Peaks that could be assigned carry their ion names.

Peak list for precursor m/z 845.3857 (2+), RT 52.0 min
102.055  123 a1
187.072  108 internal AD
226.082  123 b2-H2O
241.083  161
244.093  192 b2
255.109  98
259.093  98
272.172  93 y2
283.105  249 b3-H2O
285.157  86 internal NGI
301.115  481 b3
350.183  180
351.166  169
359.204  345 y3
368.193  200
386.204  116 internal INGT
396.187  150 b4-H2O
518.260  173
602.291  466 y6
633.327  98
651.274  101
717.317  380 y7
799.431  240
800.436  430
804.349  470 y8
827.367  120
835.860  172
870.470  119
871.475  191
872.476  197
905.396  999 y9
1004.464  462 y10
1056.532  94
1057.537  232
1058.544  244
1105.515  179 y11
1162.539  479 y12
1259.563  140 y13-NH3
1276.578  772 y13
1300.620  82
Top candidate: ENGINGTVTSN[Deamidated]GADSPR
Estimated probability: 99%
Monoisotopic mass: 1688.7602 Da
Matched intensity: 65%
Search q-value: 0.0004
Precursor neutral mass: 1688.757 Da
Residues whose order the peaks leave open: E1-N2, G12-D14, P16-R17

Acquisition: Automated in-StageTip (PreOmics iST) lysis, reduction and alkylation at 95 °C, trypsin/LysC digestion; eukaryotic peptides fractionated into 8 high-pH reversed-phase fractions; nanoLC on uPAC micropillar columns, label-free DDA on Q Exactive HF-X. Digestion enzyme: trypsin. Fragmentation was carried out by HCD.